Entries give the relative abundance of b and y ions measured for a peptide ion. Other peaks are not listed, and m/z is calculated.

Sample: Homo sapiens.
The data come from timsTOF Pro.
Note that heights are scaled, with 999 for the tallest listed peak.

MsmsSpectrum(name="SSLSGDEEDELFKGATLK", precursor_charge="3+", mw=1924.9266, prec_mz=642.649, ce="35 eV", peaks=[(489.303,801,"y5"),(561.314,999,"y10++"),(617.398,527,"y6"),(625.835,549,"y11++"),(690.356,911,"y12++"),(764.466,823,"y7"),(776.380,549,"y14++"),(819.896,648,"y15++"),(877.551,121,"y8"),(919.955,615,"y17++"),(1121.620,472,"y10"),(1250.663,329,"y11"),(1379.705,527,"y12")])

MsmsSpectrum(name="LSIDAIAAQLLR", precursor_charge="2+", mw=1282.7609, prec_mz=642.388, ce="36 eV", peaks=[(401.287,254,"y3"),(429.234,479,"b4"),(500.271,171,"b5"),(529.346,910,"y4"),(600.383,999,"y5"),(671.420,993,"y6"),(784.504,686,"y7"),(855.541,408,"y8"),(970.568,402,"y9"),(1083.652,260,"y10"),(1170.684,183,"y11")])

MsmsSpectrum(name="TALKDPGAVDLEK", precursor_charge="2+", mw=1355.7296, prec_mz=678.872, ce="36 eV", peaks=[(286.176,973,"b3"),(504.266,465,"y4"),(529.298,680,"b5"),(674.372,810,"y6"),(683.372,276,"b7"),(731.393,577,"y7"),(754.409,353,"b8"),(828.446,77,"y8"),(853.478,379,"b9"),(943.473,370,"y9"),(1071.568,999,"y10"),(1184.652,586,"y11")])

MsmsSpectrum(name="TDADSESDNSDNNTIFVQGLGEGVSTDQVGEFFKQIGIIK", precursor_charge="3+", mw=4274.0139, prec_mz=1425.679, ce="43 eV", peaks=[(619.221,904,"b6"),(799.540,698,"y7"),(905.491,853,"y16++"),(946.608,215,"y8"),(1022.354,439,"b10"),(1161.621,999,"y22++"),(1225.650,680,"y23++")])

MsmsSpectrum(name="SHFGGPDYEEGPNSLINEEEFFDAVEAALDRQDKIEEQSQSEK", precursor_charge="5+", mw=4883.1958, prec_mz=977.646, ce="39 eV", peaks=[(418.193,304,"y7++"),(429.188,431,"b4"),(486.210,350,"b5"),(495.701,517,"b9++"),(560.223,310,"b10++"),(578.278,419,"y5"),(588.733,695,"b11++"),(637.260,505,"b12++"),(694.281,735,"b13++"),(698.289,454,"b7"),(706.337,235,"y6"),(737.797,982,"b14++"),(794.339,390,"b15++"),(802.897,562,"y13++"),(850.881,528,"b16++"),(861.353,207,"b8"),(907.903,787,"b17++"),(916.953,419,"y15++"),(952.471,465,"y16++"),(972.424,678,"b18++"),(987.990,517,"y17++"),(990.395,264,"b9"),(1036.945,264,"b19++"),(1052.511,999,"y18++"),(1077.506,247,"y9"),(1101.467,442,"b20++"),(1102.046,500,"y19++"),(1119.438,379,"b10"),(1137.564,390,"y20++"),(1176.459,431,"b11"),(1268.612,522,"y22++"),(1471.188,195,"y25++"),(1535.710,52,"y26++")])

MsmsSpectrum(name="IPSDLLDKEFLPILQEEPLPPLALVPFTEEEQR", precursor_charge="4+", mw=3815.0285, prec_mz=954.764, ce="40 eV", peaks=[(413.203,400,"b4"),(469.714,703,"y7++"),(518.241,917,"y8++"),(567.775,655,"y9++"),(636.348,999,"b11++"),(690.305,379,"y5"),(741.416,806,"b13++"),(791.353,503,"y6"),(797.958,758,"b14++"),(813.430,565,"y14++"),(938.421,427,"y7"),(991.030,579,"b17++"),(1011.536,282,"b9"),(1035.474,599,"y8"),(1096.099,703,"b19++"),(1134.543,427,"y9"),(1247.627,538,"y10"),(1249.693,393,"b22++"),(1271.688,152,"b11"),(1285.212,558,"b23++"),(1341.754,269,"b24++"),(1391.288,979,"b25++")])

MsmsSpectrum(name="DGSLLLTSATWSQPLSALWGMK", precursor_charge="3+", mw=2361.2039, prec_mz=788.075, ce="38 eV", peaks=[(260.088,297,"b3"),(335.175,357,"y3"),(373.172,612,"b4"),(486.256,260,"b5"),(501.776,648,"y9++"),(521.254,394,"y4"),(599.340,999,"b6"),(634.338,484,"y5"),(700.388,745,"b7"),(705.375,248,"y6"),(787.420,145,"b8"),(788.403,400,"y14++"),(792.407,739,"y7"),(858.457,527,"b9"),(882.443,406,"y16++"),(905.491,448,"y8"),(959.504,333,"b10"),(1002.544,902,"y9"),(1130.603,279,"y10"),(1145.584,145,"b11"),(1217.635,272,"y11"),(1504.762,242,"y13")])

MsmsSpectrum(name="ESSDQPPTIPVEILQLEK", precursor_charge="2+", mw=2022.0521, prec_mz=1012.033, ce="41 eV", peaks=[(276.155,999,"y2"),(419.141,412,"b4"),(547.199,307,"b5"),(630.382,377,"y5"),(955.437,587,"b9"),(1068.630,543,"y9"),(1476.867,96,"y13"),(1506.769,377,"b14")])